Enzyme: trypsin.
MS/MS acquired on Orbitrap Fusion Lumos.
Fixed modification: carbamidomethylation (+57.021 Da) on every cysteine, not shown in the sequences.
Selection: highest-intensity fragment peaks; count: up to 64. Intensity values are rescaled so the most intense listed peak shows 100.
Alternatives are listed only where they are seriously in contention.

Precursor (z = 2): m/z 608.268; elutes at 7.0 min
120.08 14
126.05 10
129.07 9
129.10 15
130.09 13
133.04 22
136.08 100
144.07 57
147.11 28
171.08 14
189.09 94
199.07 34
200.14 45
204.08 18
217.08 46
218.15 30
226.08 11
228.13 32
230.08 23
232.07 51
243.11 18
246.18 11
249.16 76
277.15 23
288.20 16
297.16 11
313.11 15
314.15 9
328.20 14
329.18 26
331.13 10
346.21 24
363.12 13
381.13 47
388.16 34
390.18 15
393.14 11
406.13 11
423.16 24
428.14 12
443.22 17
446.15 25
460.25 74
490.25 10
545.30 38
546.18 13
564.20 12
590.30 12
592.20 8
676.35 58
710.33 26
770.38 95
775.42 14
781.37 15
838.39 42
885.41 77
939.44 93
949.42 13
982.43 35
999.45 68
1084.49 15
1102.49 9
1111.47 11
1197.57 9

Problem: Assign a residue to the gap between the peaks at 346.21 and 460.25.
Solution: Observed 114.04, residue mass 114.04, matched to asparagine (N).

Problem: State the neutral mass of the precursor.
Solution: From (m/z − 1.00728) × 2 we get 1214.521 Da.

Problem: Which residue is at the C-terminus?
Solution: The residue is lysine (K).

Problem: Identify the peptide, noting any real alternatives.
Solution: DTNDYFNQAK [very high, 99%]

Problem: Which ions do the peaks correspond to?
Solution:
ion	m/z
imm. F	120.08
y1-H2O	129.10
y1-NH3	130.09
imm. Y	136.08
y1	147.11
a2	189.09
b2-H2O	199.07
y2-H2O	200.14
b2	217.08
y2	218.15
int ND	230.08
int NQ	243.11
b3-H2O	313.11
int NQA	314.15
y3-H2O	328.20
y3-NH3	329.18
b3	331.13
y3	346.21
int FNQ	390.18
int NDY	393.14
b4-H2O	428.14
y4-NH3	443.22
b4	446.15
y4	460.25
y5-NH3	590.30
y6	770.38
y7	885.41
y8-NH3	982.43
y8	999.45

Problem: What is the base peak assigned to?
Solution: The peak at m/z 136.08 comes from imm. Y, that is, the immonium ion of tyrosine.

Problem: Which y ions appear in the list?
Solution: y1, y2, y3, y4, y6, y7 and y8.